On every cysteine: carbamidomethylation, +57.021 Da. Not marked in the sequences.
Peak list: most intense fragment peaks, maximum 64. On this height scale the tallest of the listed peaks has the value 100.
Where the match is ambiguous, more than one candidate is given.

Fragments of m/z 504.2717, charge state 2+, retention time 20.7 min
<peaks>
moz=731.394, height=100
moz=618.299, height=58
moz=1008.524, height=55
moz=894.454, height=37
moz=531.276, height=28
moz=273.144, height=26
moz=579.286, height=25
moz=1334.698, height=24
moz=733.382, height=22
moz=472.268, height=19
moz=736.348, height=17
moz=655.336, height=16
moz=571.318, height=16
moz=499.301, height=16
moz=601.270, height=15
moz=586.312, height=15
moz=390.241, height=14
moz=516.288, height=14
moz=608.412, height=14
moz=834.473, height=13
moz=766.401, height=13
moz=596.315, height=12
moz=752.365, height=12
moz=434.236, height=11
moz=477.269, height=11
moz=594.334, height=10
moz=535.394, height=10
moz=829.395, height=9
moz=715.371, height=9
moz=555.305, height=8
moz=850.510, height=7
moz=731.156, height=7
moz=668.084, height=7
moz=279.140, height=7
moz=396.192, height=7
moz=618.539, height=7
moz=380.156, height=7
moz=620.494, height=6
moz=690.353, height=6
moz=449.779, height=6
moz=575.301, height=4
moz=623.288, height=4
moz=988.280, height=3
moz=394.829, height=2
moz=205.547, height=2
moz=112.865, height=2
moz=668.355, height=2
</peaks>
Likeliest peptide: IYISGMAPR (confidence 0.95)
Mods: none
Chemical formula: C45H74N12O12S
Monoisotopic mass: 1006.5270 Da
Precursor error: +1.8 ppm
Share of listed intensity explained: 38%
Bond coverage: 4 of 8
Protein's organism: Homo sapiens
Observed mass: 1006.529 Da
Ion assignments:
390.241 b3
477.269 b4
516.288 b5-H2O
531.276 y5
601.270 y6-NH3
618.299 y6
731.394 y7
894.454 y8

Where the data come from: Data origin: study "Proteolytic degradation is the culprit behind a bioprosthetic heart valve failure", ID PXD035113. The specimen is from Homo sapiens. The proteins had been digested by trypsin. The spectra were recorded on maXis.